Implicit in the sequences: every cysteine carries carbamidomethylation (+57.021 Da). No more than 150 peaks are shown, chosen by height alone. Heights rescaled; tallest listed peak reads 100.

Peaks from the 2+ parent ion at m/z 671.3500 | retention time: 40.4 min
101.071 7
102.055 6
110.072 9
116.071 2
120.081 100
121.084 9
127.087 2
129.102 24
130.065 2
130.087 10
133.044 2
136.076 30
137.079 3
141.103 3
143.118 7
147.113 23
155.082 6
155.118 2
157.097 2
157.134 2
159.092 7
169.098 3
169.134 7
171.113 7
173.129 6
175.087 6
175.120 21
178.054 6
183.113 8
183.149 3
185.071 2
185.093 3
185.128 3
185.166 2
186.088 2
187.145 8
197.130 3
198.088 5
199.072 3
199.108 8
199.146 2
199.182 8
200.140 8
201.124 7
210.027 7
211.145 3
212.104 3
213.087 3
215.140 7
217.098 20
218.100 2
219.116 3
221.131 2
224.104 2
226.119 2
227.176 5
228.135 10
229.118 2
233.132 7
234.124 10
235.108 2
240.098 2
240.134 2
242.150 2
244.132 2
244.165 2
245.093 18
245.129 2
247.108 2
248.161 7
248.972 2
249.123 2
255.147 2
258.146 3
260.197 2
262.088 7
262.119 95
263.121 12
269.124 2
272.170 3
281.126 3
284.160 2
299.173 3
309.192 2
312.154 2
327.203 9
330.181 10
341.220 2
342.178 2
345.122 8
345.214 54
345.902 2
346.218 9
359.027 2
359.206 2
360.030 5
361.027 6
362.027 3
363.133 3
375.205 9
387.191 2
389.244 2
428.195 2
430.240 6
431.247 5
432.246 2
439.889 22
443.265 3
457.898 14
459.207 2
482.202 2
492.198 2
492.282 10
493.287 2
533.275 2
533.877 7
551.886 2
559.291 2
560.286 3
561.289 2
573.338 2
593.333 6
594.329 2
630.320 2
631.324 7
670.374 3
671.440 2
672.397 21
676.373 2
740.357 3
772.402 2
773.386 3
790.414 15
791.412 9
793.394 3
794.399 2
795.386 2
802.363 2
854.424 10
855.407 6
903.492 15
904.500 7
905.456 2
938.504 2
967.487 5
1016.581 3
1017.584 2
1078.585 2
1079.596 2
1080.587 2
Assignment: FNIINM[Oxidation]TFPTK [very strong]
Elemental formula: C62H96N14O17S
Matched intensity: 54%
Cleavages seen: 9 of 10
From protein: Dynein axonemal heavy chain 2 (DNAH2, Q9P225)
Location: 2549-2559
Protein's organism: Homo sapiens
Observed mass: 1340.685 Da
Residues the ladder does not order: F1-N2
Peaks accounted for:
  120.081 Imm-F
  121.084 Imm-F 13C
  129.102 y1-H2O
  130.087 y1-NH3
  147.113 y1
  171.113 PT-CO internal
  199.108 PT internal
  199.182 II-CO internal
  200.140 NI-CO internal
  227.176 II internal
  228.135 NI internal
  234.124 a2
  245.093 b2-NH3
  245.129 FP internal
  248.161 y2
  249.123 TF internal
  262.088 NM[Oxidation] internal
  262.119 b2
  263.121 b2 13C
  327.203 y3-H2O
  341.220 NII internal
  345.122 NM[Oxidation]T-H2O internal
  345.214 y3
  346.218 y3 13C
  363.133 NM[Oxidation]T internal
  375.205 b3
  492.282 y4
  493.287 y4 13C
  593.333 y5
  676.373 y6-CH4SO
  740.357 y6
  790.414 y7-CH4SO
  791.412 y7-CH4SO 13C
  854.424 y7
  903.492 y8-CH4SO
  904.500 y8-CH4SO 13C
  967.487 y8
  1016.581 y9-CH4SO
  1017.584 y9-CH4SO 13C
  1080.587 y9

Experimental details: Taxonomy: Homo sapiens. Sample conditions: material: ejaculated spermatozoa. The digesting enzyme was trypsin. Acquired with HCD fragmentation.